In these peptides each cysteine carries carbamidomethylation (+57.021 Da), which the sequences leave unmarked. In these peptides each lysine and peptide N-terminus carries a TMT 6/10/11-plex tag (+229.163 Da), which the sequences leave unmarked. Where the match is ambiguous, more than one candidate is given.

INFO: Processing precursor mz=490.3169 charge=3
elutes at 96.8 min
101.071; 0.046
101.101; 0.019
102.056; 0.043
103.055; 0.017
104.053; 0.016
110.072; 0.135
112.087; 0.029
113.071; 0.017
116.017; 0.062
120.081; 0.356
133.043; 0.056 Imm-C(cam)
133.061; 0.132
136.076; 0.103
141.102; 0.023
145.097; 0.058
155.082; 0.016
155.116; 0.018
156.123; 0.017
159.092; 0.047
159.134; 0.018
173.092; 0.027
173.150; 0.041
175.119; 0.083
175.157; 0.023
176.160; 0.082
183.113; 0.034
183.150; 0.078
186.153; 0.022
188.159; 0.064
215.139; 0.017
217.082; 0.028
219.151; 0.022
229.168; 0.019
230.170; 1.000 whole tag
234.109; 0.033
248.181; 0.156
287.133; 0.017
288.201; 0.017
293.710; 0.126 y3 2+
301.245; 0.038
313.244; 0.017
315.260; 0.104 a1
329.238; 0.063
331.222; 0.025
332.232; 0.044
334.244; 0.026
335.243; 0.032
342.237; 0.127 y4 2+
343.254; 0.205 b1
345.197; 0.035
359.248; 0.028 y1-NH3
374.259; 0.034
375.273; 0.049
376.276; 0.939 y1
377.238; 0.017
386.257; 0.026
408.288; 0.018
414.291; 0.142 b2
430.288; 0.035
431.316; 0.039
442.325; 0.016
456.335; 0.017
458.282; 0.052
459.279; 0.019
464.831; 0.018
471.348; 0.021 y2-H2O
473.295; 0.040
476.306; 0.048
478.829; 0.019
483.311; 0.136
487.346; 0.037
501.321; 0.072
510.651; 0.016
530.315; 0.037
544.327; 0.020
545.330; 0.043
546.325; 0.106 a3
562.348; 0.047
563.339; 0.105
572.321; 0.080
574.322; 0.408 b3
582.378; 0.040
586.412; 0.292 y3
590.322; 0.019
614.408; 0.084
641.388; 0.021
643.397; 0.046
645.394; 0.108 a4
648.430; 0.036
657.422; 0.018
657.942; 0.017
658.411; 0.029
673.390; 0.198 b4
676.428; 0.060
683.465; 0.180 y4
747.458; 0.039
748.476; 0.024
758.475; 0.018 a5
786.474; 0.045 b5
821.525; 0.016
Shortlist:
  IACVLPPLK [confident]
Elemental formula: C63[13C]8H123N13[15N]2O15S; Calculated monoisotopic mass: 1467.9253 Da; Precursor error: +2.4 ppm; Share of listed intensity explained: 53%; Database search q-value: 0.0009

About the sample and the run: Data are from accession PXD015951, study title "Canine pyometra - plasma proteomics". This sample is of Canis lupus familiaris origin. Sample details: material: blood plasma. The digest was prepared with trypsin. The measurements were made on Q Exactive Plus.